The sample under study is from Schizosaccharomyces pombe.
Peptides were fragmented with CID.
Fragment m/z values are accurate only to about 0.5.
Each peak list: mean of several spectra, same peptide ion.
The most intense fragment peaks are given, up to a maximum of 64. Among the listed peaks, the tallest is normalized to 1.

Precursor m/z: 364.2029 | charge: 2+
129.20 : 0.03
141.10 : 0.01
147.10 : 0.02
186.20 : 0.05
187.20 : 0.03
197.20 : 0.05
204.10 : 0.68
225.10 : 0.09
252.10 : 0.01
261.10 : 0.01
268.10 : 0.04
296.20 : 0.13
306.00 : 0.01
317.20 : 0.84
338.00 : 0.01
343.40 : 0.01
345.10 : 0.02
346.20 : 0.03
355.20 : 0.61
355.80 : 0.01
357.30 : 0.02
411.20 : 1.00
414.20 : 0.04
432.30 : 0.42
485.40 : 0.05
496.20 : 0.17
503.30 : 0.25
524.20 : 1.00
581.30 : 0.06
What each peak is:
y1 147.10
y2 204.10
y3 317.20
y4 432.30
y5 503.30
b2 225.10
b3 296.20
b4 411.20
b5 524.20
b6 581.30
y1-18 129.20
y2-18 186.20
y4-18 414.20
y5-18 485.40
a2 197.20
a3 268.10
a5 496.20
prec-18^2 355.20
Proposed peptides:
  E[Glu->pyro-Glu]LADLGK (confidence 99%)
Modified residues: cyclisation to pyroglutamate on E1
Molecular formula: C32H54N8O11
Monoisotopic mass: 726.3912 Da
Intensity explained: 97%
Cleavages seen: 5 of 6
Residues the ladder does not order: E1-L2